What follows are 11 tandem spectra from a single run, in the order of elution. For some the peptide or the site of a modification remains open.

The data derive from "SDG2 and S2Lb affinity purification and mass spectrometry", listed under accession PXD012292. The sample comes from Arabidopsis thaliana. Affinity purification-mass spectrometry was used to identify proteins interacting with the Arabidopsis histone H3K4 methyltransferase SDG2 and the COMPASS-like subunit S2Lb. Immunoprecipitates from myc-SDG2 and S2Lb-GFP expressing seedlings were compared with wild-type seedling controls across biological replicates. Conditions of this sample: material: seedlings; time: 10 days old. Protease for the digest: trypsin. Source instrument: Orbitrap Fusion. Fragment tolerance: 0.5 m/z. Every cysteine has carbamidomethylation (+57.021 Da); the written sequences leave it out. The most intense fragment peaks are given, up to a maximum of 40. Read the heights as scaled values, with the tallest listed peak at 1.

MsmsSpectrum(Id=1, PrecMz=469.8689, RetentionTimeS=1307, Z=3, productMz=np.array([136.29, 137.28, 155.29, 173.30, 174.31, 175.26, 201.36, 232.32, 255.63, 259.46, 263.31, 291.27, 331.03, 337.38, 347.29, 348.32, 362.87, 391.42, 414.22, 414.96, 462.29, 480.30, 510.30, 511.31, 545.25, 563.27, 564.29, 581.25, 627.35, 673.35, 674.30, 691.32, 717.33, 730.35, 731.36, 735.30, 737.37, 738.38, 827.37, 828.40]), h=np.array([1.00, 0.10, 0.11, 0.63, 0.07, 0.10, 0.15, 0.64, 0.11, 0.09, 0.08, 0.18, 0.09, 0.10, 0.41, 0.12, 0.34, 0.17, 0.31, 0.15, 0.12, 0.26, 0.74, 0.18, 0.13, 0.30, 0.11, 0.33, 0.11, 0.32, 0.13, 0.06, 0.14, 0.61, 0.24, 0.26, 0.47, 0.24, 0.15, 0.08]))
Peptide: [Acetyl]-EHGNTPGYYDGR
Probability: 0.85
Precursor mass error: -0.2 ppm | Explained intensity: 69% | Cleavages seen: 9 of 11
Identified fragments: imm. Y (136.29), b2^2+ (155.29), y1 (175.26), y2 (232.32), y4^2+ (255.63), b5^2+ (291.27), y5^2+ (337.38), y3 (347.29), y7^2+ (414.22), b4-H2O (462.29), b4 (480.30), y4 (510.30), y4 isotope (511.31), b5-H2O (563.27), b5 (581.25), y5 (673.35), y5 isotope (674.30), b7-H2O (717.33), y6 (730.35), y6 isotope (731.36), b7 (735.30), y7 (827.37), y7 isotope (828.40)

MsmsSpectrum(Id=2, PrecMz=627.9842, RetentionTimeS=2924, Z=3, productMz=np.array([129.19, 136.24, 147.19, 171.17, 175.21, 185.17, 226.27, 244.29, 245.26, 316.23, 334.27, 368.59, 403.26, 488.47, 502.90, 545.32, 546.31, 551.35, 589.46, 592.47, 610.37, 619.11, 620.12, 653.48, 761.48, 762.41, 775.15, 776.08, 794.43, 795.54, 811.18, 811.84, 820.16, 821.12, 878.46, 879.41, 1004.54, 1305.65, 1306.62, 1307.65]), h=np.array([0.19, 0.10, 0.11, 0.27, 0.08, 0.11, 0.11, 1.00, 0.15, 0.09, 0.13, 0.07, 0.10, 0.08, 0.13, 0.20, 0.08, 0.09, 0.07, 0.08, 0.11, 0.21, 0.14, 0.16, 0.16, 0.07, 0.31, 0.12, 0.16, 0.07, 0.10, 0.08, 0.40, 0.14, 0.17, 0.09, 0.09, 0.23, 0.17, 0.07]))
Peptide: [Acetyl]-KYPGGAFDPLGYSKDPK
Probability: 0.90
Precursor mass error: -0.0 ppm | Explained intensity: 63% | Cleavages seen: 7 of 16
Identified fragments: y1-H2O (129.19), imm. Y (136.24), y1 (147.19), b1 (171.17), y2-H2O (226.27), y2 (244.29), b2-H2O (316.23), b2 (334.27), a3 (403.26), y9^2+ (502.90), b5 (545.32), b5 isotope (546.31), y10-H2O^2+ (551.35), y15^2+ (775.15), y7 (794.43), y7 isotope (795.54), b15-H2O^2+ (811.18), b15^2+ (820.16), b8 (878.46), b8 isotope (879.41), y9 (1004.54)

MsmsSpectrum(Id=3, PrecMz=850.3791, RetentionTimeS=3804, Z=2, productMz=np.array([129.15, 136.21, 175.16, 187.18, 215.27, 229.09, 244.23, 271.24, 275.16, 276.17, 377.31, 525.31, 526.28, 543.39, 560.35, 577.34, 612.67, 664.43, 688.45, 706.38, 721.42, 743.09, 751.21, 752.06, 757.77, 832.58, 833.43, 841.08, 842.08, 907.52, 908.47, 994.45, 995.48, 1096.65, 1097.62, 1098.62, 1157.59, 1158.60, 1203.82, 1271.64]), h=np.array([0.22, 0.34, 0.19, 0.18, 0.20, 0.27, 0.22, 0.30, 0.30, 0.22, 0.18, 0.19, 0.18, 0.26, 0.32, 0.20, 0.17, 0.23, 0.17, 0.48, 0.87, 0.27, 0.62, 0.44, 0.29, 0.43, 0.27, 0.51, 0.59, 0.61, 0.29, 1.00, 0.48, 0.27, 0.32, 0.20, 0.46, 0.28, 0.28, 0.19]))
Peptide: [Acetyl]-LDTGNYSWGSEATTR
Probability: 0.45
Identified fragments: imm. Y (136.21), y1 (175.16), b2 (271.24), y3 (377.31), b5-H2O (525.31), b5 (543.39), y5-NH3 (560.35), y5 (577.34), y6 (664.43), b6-H2O (688.45), b6 (706.38), y7 (721.42), p-H2O^2+ (841.08), y8 (907.52), y8 isotope (908.47), y9 (994.45), y9 isotope (995.48), y10 (1157.59), y10 isotope (1158.60), y11 (1271.64)

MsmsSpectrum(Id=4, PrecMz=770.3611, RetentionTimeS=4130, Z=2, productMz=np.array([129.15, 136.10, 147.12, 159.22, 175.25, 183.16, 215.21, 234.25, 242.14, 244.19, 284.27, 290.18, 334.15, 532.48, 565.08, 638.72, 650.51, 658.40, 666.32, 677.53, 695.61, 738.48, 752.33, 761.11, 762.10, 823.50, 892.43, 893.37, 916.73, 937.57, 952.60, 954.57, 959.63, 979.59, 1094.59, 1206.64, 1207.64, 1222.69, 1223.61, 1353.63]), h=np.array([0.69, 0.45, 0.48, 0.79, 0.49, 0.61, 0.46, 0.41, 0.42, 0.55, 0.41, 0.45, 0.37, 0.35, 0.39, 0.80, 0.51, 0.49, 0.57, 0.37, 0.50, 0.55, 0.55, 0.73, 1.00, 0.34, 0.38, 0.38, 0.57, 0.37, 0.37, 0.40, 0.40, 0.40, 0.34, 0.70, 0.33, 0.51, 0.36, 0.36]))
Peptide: WMQDSLITW[Oxidation]ESK
Probability: 0.75
Identified fragments: y1-H2O (129.15), y1 (147.12), y2 (234.25), a2 (290.18), y4 (565.08), y5 (666.32), y11^2+ (677.53), y7 (892.43), y8 (979.59), y9 (1094.59), y10 (1222.69), y10 isotope (1223.61), y11 (1353.63)

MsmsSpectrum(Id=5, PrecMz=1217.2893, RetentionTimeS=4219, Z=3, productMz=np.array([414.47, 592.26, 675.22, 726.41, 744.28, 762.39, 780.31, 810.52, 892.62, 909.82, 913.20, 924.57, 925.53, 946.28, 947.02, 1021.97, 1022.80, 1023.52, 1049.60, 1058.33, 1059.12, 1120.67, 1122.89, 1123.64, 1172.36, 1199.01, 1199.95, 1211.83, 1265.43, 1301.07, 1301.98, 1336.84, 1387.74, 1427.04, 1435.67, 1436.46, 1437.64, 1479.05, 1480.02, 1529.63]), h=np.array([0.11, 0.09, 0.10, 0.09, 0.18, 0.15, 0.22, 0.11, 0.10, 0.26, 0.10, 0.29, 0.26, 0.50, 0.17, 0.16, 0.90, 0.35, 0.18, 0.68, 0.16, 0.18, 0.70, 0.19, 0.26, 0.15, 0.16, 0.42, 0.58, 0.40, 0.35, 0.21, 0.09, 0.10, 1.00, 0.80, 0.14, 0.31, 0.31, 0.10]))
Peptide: ASSDSGSTSPTAAVSVEAPEPVEVIVKEPPQSTPAVK picked at isotope +1
Probability: 0.85
Explained intensity: 58% | Cleavages seen: 11 of 36
Identified fragments: y4 or y8^2+ (414.47), b7 (592.26), b8-H2O (675.22), b9-H2O (762.39), b9 (780.31), y8-NH3 (810.52), y17^2+ (909.82), y9 (924.57), y19^2+ (1022.80), b12 (1049.60), y20^2+ (1058.33), b13 (1120.67), y21^2+ (1122.89), y22^2+ (1172.36), y24^2+ (1265.43), y25^2+ (1301.07), b16-H2O (1387.74), y28^2+ (1435.67), y29^2+ (1479.05), y30^2+ (1529.63)

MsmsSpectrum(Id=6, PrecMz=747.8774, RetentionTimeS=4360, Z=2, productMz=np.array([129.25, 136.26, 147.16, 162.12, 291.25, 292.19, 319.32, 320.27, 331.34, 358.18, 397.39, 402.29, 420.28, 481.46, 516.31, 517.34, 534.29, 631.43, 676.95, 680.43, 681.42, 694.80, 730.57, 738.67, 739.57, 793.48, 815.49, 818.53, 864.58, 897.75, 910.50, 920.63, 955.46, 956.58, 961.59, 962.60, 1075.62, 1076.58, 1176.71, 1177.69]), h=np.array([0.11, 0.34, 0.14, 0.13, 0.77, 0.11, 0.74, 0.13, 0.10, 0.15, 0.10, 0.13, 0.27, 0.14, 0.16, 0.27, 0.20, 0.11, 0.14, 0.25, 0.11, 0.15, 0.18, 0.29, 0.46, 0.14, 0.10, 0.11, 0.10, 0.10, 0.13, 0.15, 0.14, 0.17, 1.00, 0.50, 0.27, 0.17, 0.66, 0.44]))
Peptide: [Delta:H(2)C(2)]-YETNPALYGELAK
Probability: 0.85
Precursor mass error: +0.0 ppm | Explained intensity: 76% | Cleavages seen: 9 of 12
Identified fragments: y1-H2O (129.25), imm. Y (136.26), y1 (147.16), a1 (162.12), a2 (291.25), b2 (319.32), y3 (331.34), y7^2+ (397.39), b3-H2O (402.29), b3 (420.28), y9^2+ (481.46), b4-H2O (516.31), y5 (517.34), b4 (534.29), b5 (631.43), y6 (680.43), y6 isotope (681.42), y7 (793.48), b7 (815.49), y8 (864.58), y9 (961.59), y9 isotope (962.60), y10 (1075.62), y10 isotope (1076.58), y11 (1176.71), y11 isotope (1177.69)

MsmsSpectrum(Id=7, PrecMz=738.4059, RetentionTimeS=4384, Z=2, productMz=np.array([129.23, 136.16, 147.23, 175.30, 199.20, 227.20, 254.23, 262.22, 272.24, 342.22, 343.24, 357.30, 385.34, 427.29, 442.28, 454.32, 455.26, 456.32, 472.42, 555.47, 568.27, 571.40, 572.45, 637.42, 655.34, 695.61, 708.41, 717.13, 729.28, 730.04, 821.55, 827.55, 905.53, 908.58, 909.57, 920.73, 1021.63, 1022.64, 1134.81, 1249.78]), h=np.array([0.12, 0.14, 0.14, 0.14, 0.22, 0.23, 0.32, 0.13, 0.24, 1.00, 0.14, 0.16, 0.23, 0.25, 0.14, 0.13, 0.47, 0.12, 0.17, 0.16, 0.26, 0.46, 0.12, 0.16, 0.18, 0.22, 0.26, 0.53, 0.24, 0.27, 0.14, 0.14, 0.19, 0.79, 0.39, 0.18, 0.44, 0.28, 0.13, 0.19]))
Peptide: [Delta:H(2)C(2)]-EADLISLHPVLDK
Probability: 0.90
Precursor mass error: -4.0 ppm | Explained intensity: 68% | Cleavages seen: 9 of 12
Identified fragments: y1-H2O (129.23), y1 (147.23), a2 (199.20), b2 (227.20), y2 (262.22), b3 (342.22), y3-H2O (357.30), a4 (427.29), b4 (455.26), b5 (568.27), y5 (571.40), y5 isotope (572.45), b6-H2O (637.42), b6 (655.34), y6 (708.41), p-H2O^2+ (729.28), y7 (821.55), b8 (905.53), y8 (908.58), y8 isotope (909.57), y9 (1021.63), y9 isotope (1022.64), y10 (1134.81), y11 (1249.78)

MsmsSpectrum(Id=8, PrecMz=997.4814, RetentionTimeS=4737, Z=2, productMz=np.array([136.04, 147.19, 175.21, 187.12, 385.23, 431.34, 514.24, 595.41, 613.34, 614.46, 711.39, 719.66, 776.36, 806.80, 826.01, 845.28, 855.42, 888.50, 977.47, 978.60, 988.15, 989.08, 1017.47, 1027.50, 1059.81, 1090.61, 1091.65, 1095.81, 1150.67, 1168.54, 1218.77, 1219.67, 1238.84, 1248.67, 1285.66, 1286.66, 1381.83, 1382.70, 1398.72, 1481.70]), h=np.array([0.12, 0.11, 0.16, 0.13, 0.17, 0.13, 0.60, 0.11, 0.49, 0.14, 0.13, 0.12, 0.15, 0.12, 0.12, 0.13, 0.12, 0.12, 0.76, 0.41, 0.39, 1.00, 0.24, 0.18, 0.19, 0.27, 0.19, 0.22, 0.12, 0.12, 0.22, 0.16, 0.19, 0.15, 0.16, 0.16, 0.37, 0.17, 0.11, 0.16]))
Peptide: [Delta:H(2)C(2)]-TGAEEVYQLGPLNEYER
Probability: 0.85
Precursor mass error: +2.7 ppm | Explained intensity: 57% | Cleavages seen: 8 of 16
Identified fragments: imm. Y (136.04), y1 (175.21), b4 (385.23), b5 (514.24), b6-H2O (595.41), b6 (613.34), b6 isotope (614.46), b7 (776.36), y8 (977.47), y8 isotope (978.60), p-H2O^2+ (988.15), b9 (1017.47), y9 (1090.61), y9 isotope (1091.65), y10 (1218.77), y10 isotope (1219.67), y11 (1381.83), y11 isotope (1382.70), b13 (1398.72)

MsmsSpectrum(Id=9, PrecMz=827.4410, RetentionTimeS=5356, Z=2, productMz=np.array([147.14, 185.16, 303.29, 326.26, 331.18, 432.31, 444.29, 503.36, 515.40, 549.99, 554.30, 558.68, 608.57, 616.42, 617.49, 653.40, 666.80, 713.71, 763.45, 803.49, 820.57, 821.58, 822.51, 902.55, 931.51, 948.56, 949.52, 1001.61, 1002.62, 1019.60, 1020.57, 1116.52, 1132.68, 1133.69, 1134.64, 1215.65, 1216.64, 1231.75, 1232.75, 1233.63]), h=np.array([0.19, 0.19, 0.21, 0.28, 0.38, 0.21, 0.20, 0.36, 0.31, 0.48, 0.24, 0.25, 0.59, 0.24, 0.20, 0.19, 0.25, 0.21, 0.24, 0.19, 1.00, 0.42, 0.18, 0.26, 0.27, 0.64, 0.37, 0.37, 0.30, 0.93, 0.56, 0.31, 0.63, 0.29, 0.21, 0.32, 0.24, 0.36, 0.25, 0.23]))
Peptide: [Delta:H(2)C(2)]-DSPLDVVVINDTGGVK
Probability: 0.80
Identified fragments: y1 (147.14), y3 (303.29), b3 (326.26), y5-NH3 (444.29), b5 (554.30), y12^2+ (608.57), b6 (653.40), y14^2+ (713.71), y8 (803.49), y9 (902.55), y10 (1001.61), y12 (1215.65), y12 isotope (1216.64)

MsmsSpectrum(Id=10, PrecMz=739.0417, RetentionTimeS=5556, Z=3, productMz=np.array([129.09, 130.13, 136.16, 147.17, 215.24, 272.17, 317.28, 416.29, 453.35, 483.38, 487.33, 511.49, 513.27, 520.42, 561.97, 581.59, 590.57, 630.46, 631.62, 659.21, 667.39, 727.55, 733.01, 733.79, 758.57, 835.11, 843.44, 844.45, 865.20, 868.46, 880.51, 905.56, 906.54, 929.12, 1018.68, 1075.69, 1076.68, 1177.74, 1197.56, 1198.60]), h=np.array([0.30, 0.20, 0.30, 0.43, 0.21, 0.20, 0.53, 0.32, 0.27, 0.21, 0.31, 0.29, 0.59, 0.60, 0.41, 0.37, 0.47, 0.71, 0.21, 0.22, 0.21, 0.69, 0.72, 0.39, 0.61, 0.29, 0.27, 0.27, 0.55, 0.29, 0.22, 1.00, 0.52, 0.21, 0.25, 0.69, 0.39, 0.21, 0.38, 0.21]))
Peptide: [Acetyl]-HADFPGSNNGTGLFQTIVGLK
Probability: 0.40
Identified fragments: y1-H2O (129.09), y1 (147.17), y3 (317.28), y4 (416.29), y8^2+ (453.35), b10-H2O^2+ or y5-H2O (511.49), b4 (513.27), b10^2+ (520.42), b11-H2O^2+ (561.97), y6 (630.46), y6 isotope (631.62), b6 (667.39), p-H2O^3+ (733.01), y7 (758.57), b16-H2O^2+ (835.11), b8 (868.46), y8 (905.56), y8 isotope (906.54), y9 (1018.68), y10 (1075.69), y10 isotope (1076.68), b12 (1197.56), b12 isotope (1198.60)

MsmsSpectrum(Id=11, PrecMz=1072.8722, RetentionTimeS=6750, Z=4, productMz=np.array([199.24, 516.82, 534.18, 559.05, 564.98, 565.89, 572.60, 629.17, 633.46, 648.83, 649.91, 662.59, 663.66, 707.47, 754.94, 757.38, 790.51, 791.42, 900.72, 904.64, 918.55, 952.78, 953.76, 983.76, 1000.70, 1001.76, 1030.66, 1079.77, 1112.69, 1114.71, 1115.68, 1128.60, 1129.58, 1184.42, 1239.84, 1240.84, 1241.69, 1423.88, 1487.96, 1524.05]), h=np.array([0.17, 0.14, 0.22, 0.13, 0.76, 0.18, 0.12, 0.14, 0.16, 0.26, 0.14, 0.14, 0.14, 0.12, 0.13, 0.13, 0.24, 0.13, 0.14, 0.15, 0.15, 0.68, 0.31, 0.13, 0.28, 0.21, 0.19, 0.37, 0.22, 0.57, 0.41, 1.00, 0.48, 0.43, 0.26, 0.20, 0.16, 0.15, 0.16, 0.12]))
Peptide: no peptide assigned